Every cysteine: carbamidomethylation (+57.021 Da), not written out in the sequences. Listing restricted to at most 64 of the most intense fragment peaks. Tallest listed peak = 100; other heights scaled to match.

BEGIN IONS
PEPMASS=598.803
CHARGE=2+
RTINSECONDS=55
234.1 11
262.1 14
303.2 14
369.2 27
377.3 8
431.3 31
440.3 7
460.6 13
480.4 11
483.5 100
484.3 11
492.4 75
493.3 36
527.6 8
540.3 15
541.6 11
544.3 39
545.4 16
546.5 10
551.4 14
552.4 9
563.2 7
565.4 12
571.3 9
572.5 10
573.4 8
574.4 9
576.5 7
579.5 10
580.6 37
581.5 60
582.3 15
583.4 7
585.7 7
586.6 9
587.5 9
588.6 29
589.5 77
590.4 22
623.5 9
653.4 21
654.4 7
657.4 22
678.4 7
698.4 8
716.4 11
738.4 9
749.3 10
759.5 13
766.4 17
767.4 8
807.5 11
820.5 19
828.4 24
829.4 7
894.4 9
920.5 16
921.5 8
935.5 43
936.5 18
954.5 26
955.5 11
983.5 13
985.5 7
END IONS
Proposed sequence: NFDYLLQQR (almost certain, 99%)
Molecular formula: C54H81N15O16 | Theoretical neutral mass: 1195.5986 Da | Share of listed intensity explained: 34% | Backbone bonds with an ion: 6 of 8
What each peak is: 262.1 is b2 | 303.2 is y2 | 377.3 is b3 | 431.3 is y3 | 540.3 is b4 | 544.3 is y4 | 545.4 is y4 13C | 589.5 is p-H2O++ | 653.4 is b5 | 654.4 is b5 13C | 657.4 is y5 | 738.4 is a6 | 749.3 is b6-NH3 | 766.4 is b6 | 767.4 is b6 13C | 820.5 is y6 | 894.4 is b7 | 935.5 is y7 | 936.5 is y7 13C

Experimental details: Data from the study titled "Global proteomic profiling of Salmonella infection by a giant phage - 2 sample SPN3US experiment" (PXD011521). Cells pelleted and boiled in SDS buffer; SDS-PAGE with six gel slices per lane; TCEP reduction, iodoacetamide alkylation, trypsin digestion; label-free HPLC-ESI-MS/MS on an LTQ Orbitrap Velos Pro. Protease used: trypsin. Measurements were performed with LTQ Orbitrap Velos as the instrument. Fragment m/z values are accurate only to about 0.5.